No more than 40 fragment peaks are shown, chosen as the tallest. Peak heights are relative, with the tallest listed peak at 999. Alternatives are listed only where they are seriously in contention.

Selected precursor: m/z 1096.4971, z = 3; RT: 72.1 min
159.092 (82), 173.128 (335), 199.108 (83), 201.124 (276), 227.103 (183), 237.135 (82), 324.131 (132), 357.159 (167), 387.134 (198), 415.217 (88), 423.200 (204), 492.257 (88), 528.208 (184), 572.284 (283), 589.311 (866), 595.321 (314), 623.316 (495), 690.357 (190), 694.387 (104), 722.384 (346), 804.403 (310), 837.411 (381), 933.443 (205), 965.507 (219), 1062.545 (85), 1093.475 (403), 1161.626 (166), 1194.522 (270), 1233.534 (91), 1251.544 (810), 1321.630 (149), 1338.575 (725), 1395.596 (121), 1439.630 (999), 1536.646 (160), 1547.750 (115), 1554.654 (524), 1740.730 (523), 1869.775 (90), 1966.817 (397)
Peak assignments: {"1439.630": "y13", "589.311": "y5", "1251.544": "y11", "1338.575": "y12", "1554.654": "y14", "1740.730": "y15", "623.316": "b6", "1093.475": "y9", "1966.817": "y17", "837.411": "b8", "722.384": "b7", "173.128": "a2", "595.321": "a6", "804.403": "y7", "572.284": "y5-NH3", "201.124": "b2", "1194.522": "y10", "965.507": "b9", "933.443": "y8", "423.200": "internal VDAH", "387.134": "internal C[Carbamidomethyl]PE", "690.357": "y6", "528.208": "internal PEWD", "227.103": "internal PE", "357.159": "internal PVC[Carbamidomethyl]", "1161.626": "b11", "1536.646": "y14-H2O", "324.131": "internal DAH", "1547.750": "b14", "694.387": "a7", "1233.534": "y11-H2O", "1869.775": "y16", "492.257": "y4", "415.217": "b4", "199.108": "internal TP", "159.092": "Imm-W", "237.135": "internal HV"}
Best match: SLVDAHVDKPVC[Carbamidomethyl]PEWDTSGTC[Carbamidomethyl]ENTPGPYR (very strong, 99%)
PTMs: carbamidomethylation on C12 and carbamidomethylation on C21; Elemental formula: C140H211N39O49S2; Calculated monoisotopic mass: 3286.4659 Da; Explained intensity: 97%; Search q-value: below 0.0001; Protein: Uncharacterized protein (g.17744, A0A1B6F1K6); Location: 75-103; Precursor neutral mass: 3286.469 Da

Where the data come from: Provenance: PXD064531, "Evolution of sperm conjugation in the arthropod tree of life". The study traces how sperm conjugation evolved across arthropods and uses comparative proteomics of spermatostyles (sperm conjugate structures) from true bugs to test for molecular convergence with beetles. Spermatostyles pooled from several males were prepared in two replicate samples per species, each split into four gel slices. The sample: organism: Cuerna striata; material: spermatostyles (pooled from several males); extract: SDS-PAGE gel slice, in-gel tryptic digest; fraction: gel slice 4. The digesting enzyme was trypsin. Mass spectrometer: Orbitrap Fusion Lumos.